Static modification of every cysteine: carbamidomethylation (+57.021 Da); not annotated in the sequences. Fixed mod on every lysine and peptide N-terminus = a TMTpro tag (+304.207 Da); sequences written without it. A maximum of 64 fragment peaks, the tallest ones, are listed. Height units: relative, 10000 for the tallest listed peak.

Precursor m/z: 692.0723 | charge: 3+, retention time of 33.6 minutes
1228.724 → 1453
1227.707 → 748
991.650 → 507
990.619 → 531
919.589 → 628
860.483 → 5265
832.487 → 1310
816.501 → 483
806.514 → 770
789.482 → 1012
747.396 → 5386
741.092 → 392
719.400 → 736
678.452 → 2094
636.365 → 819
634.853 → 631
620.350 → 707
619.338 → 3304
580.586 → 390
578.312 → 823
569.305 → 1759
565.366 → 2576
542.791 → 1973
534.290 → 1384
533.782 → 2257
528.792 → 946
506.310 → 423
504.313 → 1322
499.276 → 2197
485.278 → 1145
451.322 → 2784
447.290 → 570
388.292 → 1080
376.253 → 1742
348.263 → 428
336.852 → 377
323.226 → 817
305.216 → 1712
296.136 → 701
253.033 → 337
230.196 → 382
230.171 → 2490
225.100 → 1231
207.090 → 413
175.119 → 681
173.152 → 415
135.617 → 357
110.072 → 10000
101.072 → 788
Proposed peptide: AQDQLHSALQLNK
Probability: 0.99
Modifications: only the fixed ones
Theoretical neutral mass: 2073.1828 Da
Precursor error: +5.9 ppm
Explained intensity: 76%
Backbone bonds with an ion: 12 of 12
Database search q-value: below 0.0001
Species: Mus musculus
Neutral mass: 2073.195 Da
Fragment ions: 451.322 -> y1; 565.366 -> y2; 678.452 -> y3; 806.514 -> y4; 919.589 -> y5; 990.619 -> y6; 376.253 -> b1; 504.313 -> b2; 619.338 -> b3; 747.396 -> b4; 860.483 -> b5; 499.276 -> b6++; 542.791 -> b7++; 578.312 -> b8++; 634.853 -> b9++; 789.482 -> y4-NH3; 533.782 -> b7-H2O++; 569.305 -> b8-H2O++; 348.263 -> a1; 719.400 -> a4; 832.487 -> a5; 207.090 -> internal-HS-H2O; 225.100 -> internal-HS; 296.136 -> internal-HSA; 101.072 -> Q immonium; 110.072 -> H immonium; 305.216 -> intact tag

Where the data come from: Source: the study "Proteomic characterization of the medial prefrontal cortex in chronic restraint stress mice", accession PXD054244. The origin of the sample is Mus musculus. Sample details: material: medial prefrontal cortex. Digestion was done with trypsin. The experiment used Orbitrap Fusion Lumos as its mass spectrometer.